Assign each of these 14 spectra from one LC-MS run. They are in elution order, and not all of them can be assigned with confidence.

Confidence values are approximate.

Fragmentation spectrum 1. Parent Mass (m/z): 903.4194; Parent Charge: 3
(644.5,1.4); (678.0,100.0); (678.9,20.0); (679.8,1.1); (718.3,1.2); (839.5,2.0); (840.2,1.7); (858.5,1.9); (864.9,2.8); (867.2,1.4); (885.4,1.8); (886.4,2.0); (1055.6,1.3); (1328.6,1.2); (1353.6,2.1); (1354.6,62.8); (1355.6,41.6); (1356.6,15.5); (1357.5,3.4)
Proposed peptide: unassigned
Precursor neutral mass: 2707.236 Da

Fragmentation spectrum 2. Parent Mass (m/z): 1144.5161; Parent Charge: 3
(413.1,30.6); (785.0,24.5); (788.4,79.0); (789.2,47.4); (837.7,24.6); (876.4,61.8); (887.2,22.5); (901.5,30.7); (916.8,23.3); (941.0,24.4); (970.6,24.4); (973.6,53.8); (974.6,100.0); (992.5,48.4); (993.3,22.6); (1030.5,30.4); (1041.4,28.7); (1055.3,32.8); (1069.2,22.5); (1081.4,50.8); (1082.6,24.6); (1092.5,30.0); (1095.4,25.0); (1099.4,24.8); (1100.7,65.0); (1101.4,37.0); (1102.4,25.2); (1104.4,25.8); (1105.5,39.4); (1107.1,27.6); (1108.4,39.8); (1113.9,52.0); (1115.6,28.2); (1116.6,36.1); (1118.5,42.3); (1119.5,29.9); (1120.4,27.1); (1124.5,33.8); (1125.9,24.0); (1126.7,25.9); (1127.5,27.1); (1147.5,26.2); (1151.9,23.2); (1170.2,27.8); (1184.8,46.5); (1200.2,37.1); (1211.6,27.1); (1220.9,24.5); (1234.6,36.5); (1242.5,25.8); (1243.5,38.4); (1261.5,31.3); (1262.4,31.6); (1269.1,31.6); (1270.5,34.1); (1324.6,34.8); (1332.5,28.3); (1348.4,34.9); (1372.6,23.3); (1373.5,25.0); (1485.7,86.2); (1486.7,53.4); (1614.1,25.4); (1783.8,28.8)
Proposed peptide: GKQADVADQQTTELPAEN(+0.98)GETENQSPASEEEK
Conf.: 30%
Alternative assignments: GKQADVADQQTTELPAENGETENQSPASEEEK as its M+1 isotope - 25%; GKQADVADQQTTELPAENGETEN(+0.98)QSPASEEEK - 20%; GKQADVADQQTTELPAENGETENQ(+0.98)SPASEEEK - 10%
Species: Mus musculus
Precursor neutral mass: 3430.526 Da
Fragment matches (top candidate): y8 (876.4), y10 (1118.5), y12 (1348.4), y18^2+ (973.6), y19^2+ (1030.5), y20^2+ (1095.4), b10 (1041.4), b12 (1243.5), b13 (1372.6), b14 (1485.7), b11-H2O (1124.5), y10 13C (1119.5), b14 13C (1486.7)

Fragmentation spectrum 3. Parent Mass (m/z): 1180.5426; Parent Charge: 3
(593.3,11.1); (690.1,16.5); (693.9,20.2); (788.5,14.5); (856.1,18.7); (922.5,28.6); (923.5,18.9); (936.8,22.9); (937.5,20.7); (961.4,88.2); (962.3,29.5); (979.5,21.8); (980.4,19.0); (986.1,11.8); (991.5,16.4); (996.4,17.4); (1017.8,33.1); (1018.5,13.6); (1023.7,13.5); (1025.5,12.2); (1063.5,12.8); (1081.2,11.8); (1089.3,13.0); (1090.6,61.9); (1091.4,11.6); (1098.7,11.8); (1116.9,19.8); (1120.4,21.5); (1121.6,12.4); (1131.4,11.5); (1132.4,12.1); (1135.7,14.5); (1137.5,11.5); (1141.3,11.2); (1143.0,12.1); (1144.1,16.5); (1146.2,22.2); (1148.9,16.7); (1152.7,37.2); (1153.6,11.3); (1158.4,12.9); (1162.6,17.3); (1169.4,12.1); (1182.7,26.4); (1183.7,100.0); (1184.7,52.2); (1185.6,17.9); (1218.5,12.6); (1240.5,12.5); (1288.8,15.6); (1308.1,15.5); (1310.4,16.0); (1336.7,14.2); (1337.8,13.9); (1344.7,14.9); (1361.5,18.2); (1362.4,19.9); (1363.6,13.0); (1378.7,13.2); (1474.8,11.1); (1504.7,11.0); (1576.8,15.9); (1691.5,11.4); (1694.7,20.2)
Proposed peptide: GGMTEAAQTDKQC(+57.02)GQMPATATTAAAQPPTAHGPER as its M+1 isotope
Conf.: 80%
Precursor neutral mass: 3538.606 Da (M+1 peak)
Fragment matches: y9 (961.4), y15 (1504.7), y16^2+ (788.5), y22^2+ (1081.2), y32^3+ (1098.7), b11 (1090.6), b12 (1218.5), b13 (1378.7), b13^2+ (690.1), b16 (1694.7), b20^2+ (1017.8), b13-NH3 (1361.5), b11 13C (1091.4)

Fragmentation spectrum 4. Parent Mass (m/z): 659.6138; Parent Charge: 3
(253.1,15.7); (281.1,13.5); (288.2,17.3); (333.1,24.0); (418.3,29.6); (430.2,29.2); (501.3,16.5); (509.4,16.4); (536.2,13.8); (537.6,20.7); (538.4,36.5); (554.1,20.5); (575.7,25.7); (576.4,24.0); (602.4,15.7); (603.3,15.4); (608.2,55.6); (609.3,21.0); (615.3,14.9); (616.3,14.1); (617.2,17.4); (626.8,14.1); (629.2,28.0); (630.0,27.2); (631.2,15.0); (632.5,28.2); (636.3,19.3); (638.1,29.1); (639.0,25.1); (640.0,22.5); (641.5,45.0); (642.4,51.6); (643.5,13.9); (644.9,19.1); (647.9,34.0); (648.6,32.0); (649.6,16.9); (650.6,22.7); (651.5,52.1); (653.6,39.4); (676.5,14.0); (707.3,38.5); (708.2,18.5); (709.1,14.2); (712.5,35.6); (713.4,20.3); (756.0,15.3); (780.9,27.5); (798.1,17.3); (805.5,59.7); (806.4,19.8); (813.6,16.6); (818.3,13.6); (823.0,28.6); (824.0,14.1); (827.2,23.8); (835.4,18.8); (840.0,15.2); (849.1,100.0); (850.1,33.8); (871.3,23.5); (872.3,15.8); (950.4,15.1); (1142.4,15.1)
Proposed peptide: C(+39.99)HSGEC(+57.02)ISLDKVC(+57.02)DSAR
Conf.: 75%
Precursor neutral mass: 1975.820 Da
Fragment matches: y3 (333.1), y5 (608.2), y6 (707.3), y7 (835.4), y8 (950.4), y10^2+ (575.7), y11^2+ (632.5), y12^2+ (712.5), y14^2+ (805.5), y15^2+ (849.1), b2 (281.1), b5 (554.1), b7 (827.2), b10 (1142.4), b14^2+ (823.0), y4-H2O (430.2), y7-NH3 (818.3), b5-H2O (536.2), a2 (253.1), y7^2+ or b11-H2O^3+ (418.3), precursor-H2O^3+ (653.6), y5 13C (609.3), y6 13C (708.2)

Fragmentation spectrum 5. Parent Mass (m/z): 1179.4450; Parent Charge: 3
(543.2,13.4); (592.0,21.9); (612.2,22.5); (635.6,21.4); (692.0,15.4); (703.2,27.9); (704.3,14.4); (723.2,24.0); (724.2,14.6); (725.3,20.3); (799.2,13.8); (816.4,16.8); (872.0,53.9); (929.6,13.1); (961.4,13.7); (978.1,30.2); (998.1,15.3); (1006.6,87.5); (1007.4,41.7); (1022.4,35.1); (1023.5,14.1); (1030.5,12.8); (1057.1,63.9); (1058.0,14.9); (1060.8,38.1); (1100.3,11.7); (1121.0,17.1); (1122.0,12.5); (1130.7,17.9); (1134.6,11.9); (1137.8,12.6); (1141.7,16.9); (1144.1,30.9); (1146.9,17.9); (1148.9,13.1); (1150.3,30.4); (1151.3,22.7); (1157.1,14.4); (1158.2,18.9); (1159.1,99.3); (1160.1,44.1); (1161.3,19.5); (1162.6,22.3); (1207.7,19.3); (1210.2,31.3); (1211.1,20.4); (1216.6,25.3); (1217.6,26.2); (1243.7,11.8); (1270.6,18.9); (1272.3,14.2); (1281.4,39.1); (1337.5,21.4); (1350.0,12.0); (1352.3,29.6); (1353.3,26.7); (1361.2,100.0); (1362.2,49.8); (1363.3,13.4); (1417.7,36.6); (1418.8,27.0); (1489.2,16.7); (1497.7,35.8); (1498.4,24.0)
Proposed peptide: C(+57.02)VDGQ(-17.03)C(+57.02)IC(+57.02)EDGFTGPDC(+57.02)AELSC(+57.02)PSDC(+57.02)HGHGR
Conf.: 70%
Precursor neutral mass: 3535.313 Da
Fragment matches: y6 (723.2), y9 (1022.4), y10^2+ (592.0), y12^2+ (692.0), y15^2+ (872.0), y16^2+ (929.6), y18^2+ (1006.6), y19^2+ (1057.1), y20^2+ (1130.7), y21^2+ (1159.1), y22^2+ (1216.6), y23^2+ (1281.4), y24^2+ (1361.2), y25^2+ (1417.7), y26^2+ (1497.7), b5 (543.2), b6 (703.2), b7 (816.4), b20^2+ (1134.6), b24^2+ (1350.0), b7-NH3 (799.2), y17^2+ or b17^2+ (978.1), b6 13C (704.3), y6 13C (724.2), y9 13C (1023.5)

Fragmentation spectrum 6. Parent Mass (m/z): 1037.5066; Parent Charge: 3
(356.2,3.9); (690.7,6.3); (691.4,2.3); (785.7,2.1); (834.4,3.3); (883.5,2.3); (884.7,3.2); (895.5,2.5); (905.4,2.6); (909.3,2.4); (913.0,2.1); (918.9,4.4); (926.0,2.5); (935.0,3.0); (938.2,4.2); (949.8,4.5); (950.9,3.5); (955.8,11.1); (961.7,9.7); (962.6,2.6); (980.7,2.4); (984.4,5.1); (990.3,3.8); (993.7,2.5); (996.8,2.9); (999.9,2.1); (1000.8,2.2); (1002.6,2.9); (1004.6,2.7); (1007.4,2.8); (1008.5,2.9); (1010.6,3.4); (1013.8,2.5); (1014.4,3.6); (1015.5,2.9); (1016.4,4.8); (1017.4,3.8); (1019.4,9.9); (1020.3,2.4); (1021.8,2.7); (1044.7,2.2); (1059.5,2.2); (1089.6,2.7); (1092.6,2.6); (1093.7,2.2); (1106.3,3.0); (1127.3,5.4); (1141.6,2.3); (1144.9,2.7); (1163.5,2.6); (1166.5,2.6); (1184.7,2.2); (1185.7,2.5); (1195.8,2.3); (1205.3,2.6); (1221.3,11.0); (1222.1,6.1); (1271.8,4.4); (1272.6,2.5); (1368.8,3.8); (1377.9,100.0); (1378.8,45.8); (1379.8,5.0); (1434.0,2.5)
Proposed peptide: NLQPDTPYTITVVPVYTEGDGGRTSDTGR as its M+1 isotope
Conf.: 40%
Precursor neutral mass: 3109.498 Da (M+1 peak)
Fragment matches: y16^2+ (834.4), y23^2+ (1221.3), y24^2+ (1271.8), y26^2+ (1377.9), y27^3+ (961.7), b3 (356.2), y27-H2O^3+ or y27-NH3^3+ (955.8)

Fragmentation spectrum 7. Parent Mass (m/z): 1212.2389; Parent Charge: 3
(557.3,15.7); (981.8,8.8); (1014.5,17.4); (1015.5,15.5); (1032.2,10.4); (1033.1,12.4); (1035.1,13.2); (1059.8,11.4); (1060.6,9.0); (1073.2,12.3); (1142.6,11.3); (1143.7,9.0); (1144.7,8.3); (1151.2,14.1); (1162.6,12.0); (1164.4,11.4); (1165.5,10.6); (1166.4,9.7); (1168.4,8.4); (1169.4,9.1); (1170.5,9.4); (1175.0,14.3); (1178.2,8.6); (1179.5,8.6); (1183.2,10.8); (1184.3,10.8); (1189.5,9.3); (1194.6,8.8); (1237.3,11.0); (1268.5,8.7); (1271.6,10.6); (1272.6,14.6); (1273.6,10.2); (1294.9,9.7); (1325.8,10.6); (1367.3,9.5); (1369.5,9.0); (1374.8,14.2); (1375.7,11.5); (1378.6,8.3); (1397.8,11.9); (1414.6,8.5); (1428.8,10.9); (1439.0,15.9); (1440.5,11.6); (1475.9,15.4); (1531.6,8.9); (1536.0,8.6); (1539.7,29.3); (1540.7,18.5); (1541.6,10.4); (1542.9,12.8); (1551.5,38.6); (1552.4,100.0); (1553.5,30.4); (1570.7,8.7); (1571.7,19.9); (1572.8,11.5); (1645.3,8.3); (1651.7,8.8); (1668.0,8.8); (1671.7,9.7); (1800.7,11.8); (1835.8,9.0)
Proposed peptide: ANFSLPEKC(+57.02)DYMDEVTYGELEKEEAQ(+0.98)PIVTK
Conf.: 30%
Alternative assignments: ANFSLPEKC(+57.02)DYMDEVTYGELEKEEAQPIVTK as its M+1 isotope - 5%
Precursor neutral mass: 3633.695 Da
Fragment matches (top candidate): y5 (557.3), y11 (1272.6), y16 (1835.8), y21^2+ (1237.3), y22^2+ (1294.9), y23^2+ (1374.8), y24^2+ (1439.0), y26^2+ (1551.5), y26^3+ (1035.1), y28^2+ (1651.7), b10 (1162.6), b11 (1325.8), b26^2+ (1539.7), y14 or b13 (1571.7), y11 13C (1273.6)

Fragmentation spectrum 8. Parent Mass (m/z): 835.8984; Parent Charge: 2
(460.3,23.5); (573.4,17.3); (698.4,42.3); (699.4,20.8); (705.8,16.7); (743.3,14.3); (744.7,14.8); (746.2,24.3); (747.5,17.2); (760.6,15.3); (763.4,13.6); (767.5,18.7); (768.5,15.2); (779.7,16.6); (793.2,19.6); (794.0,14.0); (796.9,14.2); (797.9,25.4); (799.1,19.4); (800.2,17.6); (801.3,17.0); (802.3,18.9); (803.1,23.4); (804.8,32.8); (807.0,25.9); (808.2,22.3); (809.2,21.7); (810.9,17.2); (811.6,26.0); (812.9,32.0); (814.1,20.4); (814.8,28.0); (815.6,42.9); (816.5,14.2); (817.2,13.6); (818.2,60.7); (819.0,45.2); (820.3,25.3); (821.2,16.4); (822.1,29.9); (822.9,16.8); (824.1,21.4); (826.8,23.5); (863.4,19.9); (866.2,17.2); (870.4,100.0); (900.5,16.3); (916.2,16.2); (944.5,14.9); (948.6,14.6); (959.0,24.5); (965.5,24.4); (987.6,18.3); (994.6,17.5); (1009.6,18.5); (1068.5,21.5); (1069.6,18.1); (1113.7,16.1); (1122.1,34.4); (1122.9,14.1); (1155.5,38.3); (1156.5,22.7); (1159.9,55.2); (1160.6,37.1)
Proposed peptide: LGTDESCFNMILATR
Conf.: 85%
Mods: none
Theoretical neutral mass: 1669.7804 Da
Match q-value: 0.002
Species: Mus musculus
Precursor neutral mass: 1669.782 Da
Stretches of unproven order: L1-E5, N9-M10, L12-R15
Fragment matches: y4 (460.3), y5 (573.4), y7 (818.2), y8 (965.5), y9 (1068.5), y10 (1155.5), precursor-H2O^2+ (826.8), y9 13C (1069.6), y10 13C (1156.5)

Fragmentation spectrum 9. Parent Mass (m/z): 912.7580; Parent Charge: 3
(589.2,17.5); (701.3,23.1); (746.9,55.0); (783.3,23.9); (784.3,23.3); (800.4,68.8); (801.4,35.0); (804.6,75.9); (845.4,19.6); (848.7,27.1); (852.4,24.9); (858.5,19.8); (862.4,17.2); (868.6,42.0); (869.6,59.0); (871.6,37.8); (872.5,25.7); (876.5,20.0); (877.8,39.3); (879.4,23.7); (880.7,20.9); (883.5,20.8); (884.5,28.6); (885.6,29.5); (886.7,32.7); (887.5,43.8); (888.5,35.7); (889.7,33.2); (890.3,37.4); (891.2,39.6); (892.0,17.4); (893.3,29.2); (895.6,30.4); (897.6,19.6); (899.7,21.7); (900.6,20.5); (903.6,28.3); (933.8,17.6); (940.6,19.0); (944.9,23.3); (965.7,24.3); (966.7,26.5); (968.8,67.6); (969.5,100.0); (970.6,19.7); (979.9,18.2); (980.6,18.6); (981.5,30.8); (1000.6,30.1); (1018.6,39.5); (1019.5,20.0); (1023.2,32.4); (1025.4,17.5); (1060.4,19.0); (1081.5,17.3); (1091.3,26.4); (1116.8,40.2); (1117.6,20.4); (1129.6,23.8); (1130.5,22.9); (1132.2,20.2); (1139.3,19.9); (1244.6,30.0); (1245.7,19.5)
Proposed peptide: VQNYPVVSIEDPFDQDDWGAWQK
Conf.: 90%
Mods: none
Theoretical neutral mass: 2735.2504 Da
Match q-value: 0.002
Species: Mus musculus
Precursor neutral mass: 2735.252 Da
Stretches of unproven order: V1-Y4, P5-V6, P12-D16, G19-K23
Fragment matches: y5 (589.2), y7 (890.3), y12^2+ (746.9), y13^2+ (804.6), y16^2+ (968.8), y17^2+ (1018.6), y19^2+ (1116.8), b6 (701.3), b7 (800.4), b8 (887.5), b9 (1000.6), b10 (1129.6), b11 (1244.6), b17^2+ (981.5), b7-NH3 (783.3), b7 13C (801.4), b11 13C (1245.7)

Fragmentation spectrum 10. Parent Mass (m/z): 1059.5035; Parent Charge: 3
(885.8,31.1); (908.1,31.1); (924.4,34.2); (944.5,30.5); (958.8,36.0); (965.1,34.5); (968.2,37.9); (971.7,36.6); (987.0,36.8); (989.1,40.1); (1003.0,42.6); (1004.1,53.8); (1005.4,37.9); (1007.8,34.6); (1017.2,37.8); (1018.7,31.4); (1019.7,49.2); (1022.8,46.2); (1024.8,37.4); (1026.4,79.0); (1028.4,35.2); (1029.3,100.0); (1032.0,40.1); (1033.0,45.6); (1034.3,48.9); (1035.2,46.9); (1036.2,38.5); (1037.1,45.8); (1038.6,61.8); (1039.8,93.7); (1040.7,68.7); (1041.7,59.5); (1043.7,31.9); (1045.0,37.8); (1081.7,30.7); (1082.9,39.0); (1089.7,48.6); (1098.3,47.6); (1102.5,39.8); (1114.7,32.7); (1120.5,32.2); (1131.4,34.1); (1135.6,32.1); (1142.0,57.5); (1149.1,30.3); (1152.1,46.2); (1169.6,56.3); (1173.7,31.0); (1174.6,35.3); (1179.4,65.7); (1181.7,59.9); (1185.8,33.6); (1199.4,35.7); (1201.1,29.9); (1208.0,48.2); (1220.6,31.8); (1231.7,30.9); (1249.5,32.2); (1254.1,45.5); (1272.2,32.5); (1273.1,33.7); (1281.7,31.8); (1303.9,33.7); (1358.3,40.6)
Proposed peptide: no confident match
Precursor neutral mass: 3175.489 Da

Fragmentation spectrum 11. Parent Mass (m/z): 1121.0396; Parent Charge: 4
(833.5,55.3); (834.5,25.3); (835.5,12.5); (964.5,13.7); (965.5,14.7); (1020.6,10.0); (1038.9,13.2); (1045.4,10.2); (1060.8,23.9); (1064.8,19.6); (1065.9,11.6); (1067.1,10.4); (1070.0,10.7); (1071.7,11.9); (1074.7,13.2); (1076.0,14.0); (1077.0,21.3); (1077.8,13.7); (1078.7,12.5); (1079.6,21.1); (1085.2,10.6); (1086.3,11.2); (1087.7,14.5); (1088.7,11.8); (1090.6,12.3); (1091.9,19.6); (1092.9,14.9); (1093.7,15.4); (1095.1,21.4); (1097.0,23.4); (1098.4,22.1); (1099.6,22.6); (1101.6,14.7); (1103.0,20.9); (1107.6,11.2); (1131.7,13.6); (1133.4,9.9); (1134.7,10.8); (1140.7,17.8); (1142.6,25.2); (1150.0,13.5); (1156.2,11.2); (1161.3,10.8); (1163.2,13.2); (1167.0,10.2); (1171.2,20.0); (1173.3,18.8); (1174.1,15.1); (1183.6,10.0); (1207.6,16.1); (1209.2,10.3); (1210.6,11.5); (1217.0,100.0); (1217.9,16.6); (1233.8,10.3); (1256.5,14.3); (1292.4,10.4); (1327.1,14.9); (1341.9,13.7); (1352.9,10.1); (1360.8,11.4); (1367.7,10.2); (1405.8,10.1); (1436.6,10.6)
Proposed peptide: LLMMGEPAKGWQELAGHLGYQAEAVETMAC(+57.02)DQMPAYTLLR as its M+1 isotope
Conf.: 90%
Mods: carbamidomethylation on C30
Theoretical neutral mass: 4479.1194 Da
Species: Mus musculus
Precursor neutral mass: 4480.129 Da (M+1 peak)
Stretches of unproven order: L1-Q21, A22-E26, T27-A29, D31-Q32, P34-R40
Fragment matches: y7 (833.5), y8 (964.5), y10 (1207.6), y11 (1367.7), b21^2+ (1156.2), b26^2+ (1405.8), b33^3+ (1217.0), y7 13C (834.5)

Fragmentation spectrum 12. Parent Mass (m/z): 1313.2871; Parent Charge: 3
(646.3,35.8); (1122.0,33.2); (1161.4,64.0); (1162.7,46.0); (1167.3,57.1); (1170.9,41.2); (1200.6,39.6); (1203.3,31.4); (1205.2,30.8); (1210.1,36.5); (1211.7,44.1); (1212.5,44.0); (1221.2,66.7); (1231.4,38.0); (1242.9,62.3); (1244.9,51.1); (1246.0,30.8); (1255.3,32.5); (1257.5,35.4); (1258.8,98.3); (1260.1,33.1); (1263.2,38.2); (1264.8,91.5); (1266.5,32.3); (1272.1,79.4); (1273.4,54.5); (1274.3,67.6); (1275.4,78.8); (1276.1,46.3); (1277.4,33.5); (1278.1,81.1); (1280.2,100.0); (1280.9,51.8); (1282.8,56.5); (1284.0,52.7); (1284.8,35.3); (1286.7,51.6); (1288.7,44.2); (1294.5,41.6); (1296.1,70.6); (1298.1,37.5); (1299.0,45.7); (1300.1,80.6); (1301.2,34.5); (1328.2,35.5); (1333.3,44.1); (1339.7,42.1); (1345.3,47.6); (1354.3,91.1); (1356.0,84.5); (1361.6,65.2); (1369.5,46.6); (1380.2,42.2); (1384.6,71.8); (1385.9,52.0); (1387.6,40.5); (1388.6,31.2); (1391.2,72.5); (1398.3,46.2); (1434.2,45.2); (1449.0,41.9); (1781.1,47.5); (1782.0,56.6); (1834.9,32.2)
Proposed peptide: TYLLFFPNDEVMHQNLAYYTAMLGEEEASSISPR as its M+1 isotope
Conf.: 55%
Precursor neutral mass: 3936.839 Da (M+1 peak)
Fragment matches: y6 (646.3), y11 (1161.4), b11 (1339.7), b20^2+ (1231.4), b21^2+ (1266.5)

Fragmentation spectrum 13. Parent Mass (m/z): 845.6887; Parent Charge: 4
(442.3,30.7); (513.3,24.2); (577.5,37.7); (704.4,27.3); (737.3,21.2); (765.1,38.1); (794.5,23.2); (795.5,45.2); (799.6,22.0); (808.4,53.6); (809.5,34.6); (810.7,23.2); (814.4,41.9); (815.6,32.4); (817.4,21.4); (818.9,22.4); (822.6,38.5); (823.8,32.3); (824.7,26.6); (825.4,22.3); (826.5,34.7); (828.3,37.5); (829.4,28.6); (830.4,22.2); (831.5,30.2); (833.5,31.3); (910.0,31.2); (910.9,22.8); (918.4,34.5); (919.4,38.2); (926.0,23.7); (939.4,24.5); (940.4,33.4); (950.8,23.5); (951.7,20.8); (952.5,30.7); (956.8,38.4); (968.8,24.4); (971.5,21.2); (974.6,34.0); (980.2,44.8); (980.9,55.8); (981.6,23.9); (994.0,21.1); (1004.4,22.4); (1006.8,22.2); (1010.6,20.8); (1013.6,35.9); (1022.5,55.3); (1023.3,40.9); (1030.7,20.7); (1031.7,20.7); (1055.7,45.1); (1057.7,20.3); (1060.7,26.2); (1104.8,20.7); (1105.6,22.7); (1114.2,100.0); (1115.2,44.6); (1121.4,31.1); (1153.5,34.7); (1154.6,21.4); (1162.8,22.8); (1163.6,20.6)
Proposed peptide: LAKDSNTVLLPSNPSDVTSMVAQAMGVYGALTK as its M+1 isotope
Conf.: 90%
Mods: none
Theoretical neutral mass: 3377.7211 Da
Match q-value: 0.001
Species: Mus musculus
Precursor neutral mass: 3378.726 Da (M+1 peak)
Stretches of unproven order: L1-L10, S12-N13, P14-V17, T18-A22, G26-K33
Fragment matches: y8 (808.4), y9 (939.4), y10 (1010.6), y16^2+ (814.4), y20^2+ (1013.6), y22^2+ (1114.2), y23^2+ (1162.8), b10 (1055.7), b22^2+ (1121.4), y8 13C (809.5)

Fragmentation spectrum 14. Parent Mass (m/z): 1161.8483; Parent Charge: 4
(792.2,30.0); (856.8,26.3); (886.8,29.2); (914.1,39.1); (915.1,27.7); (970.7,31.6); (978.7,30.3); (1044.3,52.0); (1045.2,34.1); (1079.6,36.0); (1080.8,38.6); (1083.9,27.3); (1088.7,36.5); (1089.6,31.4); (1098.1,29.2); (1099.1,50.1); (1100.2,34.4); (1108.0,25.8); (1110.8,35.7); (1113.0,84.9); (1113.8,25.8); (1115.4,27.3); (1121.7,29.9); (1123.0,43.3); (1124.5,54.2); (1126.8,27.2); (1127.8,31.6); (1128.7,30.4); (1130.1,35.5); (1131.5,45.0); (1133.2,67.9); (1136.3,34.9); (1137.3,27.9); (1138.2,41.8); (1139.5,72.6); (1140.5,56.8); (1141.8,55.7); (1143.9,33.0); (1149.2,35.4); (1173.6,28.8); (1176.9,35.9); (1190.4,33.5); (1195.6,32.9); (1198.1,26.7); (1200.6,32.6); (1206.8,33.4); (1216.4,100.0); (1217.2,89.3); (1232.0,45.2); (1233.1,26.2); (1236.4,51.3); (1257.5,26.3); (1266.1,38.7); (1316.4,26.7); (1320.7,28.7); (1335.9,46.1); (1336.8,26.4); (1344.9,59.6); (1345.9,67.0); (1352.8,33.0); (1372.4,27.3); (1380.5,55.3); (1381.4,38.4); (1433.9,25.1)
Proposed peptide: TNIPFLQNVLNNQQFLAGTVDTQFIDENPELFQLRPAQNR as its M+1 isotope
Conf.: 80%
Precursor neutral mass: 4643.364 Da (M+1 peak)
Fragment matches: y14^2+ (856.8), y18^2+ (1108.0), y20^2+ (1216.4), y21^2+ (1266.1), y22^2+ (1316.4), y23^2+ (1344.9), y24^2+ (1380.5), b24^2+ (1352.8), b20-H2O^2+ (1098.1)

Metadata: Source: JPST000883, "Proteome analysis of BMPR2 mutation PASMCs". Taxonomy: Mus musculus. The sample: material: pulmonary artery smooth muscle cells; treatment: hypoxia. Enzyme: trypsin. Tandem mass spectra were obtained on Orbitrap Fusion ETD. Fragment m/z values are accurate only to about 0.5.